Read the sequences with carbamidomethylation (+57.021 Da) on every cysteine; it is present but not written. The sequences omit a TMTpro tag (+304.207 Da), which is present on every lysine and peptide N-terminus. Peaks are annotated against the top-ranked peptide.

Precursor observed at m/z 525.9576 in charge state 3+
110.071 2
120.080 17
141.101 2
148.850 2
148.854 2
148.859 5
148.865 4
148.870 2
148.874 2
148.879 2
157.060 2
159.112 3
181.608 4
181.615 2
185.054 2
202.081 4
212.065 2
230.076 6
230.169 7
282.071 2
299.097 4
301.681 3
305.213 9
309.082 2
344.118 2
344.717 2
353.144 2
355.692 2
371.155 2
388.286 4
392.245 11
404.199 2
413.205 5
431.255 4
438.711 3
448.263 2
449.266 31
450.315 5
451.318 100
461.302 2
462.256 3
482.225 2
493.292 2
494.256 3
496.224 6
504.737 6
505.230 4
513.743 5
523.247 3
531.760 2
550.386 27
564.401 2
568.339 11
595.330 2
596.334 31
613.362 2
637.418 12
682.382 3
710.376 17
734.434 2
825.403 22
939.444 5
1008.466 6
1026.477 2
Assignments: 451.32 = y_1+ +K, 550.39 = y_2+ +V, 637.42 = y_3+ +S, 392.25 = b_1+ +S, 449.27 = b_2+ +G, 596.33 = b_3+ +F, 710.38 = b_4+ +N, 825.40 = b_5+ +D, 939.44 = b_6+ +N, 1026.48 = b_7+ +S, 734.43 = y_4-NH3+, 431.26 = b_2-H2O+, 1008.47 = b_7-H2O+, 568.34 = a_3+, 682.38 = a_4+, 202.08 = int NS, 230.08 = int ND, 344.12 = int NDN, 120.08 = imm F, 305.21 = tag ion
Best match: SGFNDNSVK - 0.99
Precursor mass error: -2.5 ppm | Species: Homo sapiens

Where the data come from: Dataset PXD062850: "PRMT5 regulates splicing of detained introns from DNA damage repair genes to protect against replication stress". Species sampled: Homo sapiens. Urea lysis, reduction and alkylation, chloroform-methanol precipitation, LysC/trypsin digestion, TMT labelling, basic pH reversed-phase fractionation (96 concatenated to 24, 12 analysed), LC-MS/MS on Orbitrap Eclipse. Sample conditions: material: Merkel cell carcinoma cells. Peptides were generated by digestion with trypsin. The fragmentation method was HCD, and the measurements were made on Orbitrap Eclipse.